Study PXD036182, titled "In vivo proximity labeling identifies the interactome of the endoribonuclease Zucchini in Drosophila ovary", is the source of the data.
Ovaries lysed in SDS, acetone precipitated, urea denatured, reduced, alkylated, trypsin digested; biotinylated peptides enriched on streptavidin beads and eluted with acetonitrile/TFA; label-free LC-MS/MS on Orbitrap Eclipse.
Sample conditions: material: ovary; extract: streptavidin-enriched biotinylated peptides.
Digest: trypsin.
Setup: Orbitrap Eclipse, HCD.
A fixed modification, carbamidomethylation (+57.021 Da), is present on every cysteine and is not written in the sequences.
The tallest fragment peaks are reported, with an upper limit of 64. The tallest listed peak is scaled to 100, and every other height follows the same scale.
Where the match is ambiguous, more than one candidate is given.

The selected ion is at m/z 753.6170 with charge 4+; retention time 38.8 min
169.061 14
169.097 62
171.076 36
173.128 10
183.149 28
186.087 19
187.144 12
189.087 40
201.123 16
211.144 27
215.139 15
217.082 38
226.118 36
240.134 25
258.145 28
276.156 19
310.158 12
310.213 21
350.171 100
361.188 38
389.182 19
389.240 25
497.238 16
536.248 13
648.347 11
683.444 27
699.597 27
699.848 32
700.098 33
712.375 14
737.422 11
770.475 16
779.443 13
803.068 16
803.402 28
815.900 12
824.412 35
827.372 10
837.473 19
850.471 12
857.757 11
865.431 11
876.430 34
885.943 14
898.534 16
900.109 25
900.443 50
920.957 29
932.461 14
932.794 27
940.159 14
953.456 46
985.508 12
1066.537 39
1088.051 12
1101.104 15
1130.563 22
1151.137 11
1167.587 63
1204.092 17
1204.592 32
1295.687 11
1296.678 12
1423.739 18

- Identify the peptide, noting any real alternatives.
  TDPAGYFSGFKACSVGAKTLEANSYLEK
Confidence: confident, 99%

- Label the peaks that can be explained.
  [(189.087, "a2"), (217.082, "b2"), (226.118, "int. PAG"), (258.145, "y2-H2O"), (276.156, "y2"), (389.182, "int. PAGY"), (389.240, "y3"), (536.248, "int. PAGYF"), (648.347, "y11++"), (699.597, "y26++++"), (699.848, "y26++++ 13C"), (700.098, "y26++++ 13C2"), (712.375, "y13++"), (803.068, "y22+++"), (803.402, "y22+++ 13C"), (824.412, "y7"), (876.430, "y24+++"), (900.109, "y25+++"), (900.443, "y25+++ 13C"), (920.957, "y17++"), (932.461, "y26+++"), (932.794, "y26+++ 13C"), (953.456, "y8"), (1066.537, "y9"), (1130.563, "y21++"), (1167.587, "y10"), (1204.092, "y22++"), (1204.592, "y22++ 13C"), (1295.687, "y11"), (1423.739, "y13")]